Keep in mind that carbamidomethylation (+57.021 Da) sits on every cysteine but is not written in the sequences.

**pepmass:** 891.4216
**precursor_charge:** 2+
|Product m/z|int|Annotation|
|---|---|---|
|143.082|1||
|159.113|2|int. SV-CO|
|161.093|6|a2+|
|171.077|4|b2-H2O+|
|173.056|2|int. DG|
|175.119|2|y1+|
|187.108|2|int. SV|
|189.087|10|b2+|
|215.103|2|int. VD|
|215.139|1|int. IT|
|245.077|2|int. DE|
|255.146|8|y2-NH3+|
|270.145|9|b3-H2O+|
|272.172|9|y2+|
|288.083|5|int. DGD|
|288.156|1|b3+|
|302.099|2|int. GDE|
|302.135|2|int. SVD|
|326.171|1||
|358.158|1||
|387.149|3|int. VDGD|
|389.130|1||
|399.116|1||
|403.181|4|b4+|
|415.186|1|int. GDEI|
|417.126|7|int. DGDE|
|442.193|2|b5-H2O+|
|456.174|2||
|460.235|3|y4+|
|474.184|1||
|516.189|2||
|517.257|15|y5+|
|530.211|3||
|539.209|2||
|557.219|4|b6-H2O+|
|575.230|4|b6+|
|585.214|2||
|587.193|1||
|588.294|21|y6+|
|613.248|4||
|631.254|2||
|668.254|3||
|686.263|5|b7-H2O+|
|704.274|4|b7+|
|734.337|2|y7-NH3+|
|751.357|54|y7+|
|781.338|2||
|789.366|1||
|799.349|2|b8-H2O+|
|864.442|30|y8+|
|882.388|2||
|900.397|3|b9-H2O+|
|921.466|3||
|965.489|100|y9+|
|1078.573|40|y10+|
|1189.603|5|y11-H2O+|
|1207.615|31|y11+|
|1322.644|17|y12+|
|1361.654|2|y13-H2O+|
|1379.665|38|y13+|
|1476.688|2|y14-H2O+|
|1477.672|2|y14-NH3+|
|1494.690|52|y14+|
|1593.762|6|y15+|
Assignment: TSVDGDEITIYAGGMPR
ID confidence: 0.99
Elemental formula: C75H120N20O28S
Theoretical neutral mass: 1780.8302 Da
Intensity explained: 94%
Bonds covered: 14 of 16
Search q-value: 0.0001

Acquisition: The study covers Spodoptera frugiperda and Trichoplusia ni. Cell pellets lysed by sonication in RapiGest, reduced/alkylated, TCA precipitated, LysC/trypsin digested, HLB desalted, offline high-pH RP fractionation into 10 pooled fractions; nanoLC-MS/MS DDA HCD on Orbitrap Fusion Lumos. Experimental condition: strain: High Five; material: cells; extract: tryptic peptides, high pH reversed-phase prefractionated; method: MaxQuant Andromeda peak list, HCD FTMS. Peptides were produced with trypsin as the protease. Where isotope peaks gave a fragment's charge, it was converted to its singly charged m/z.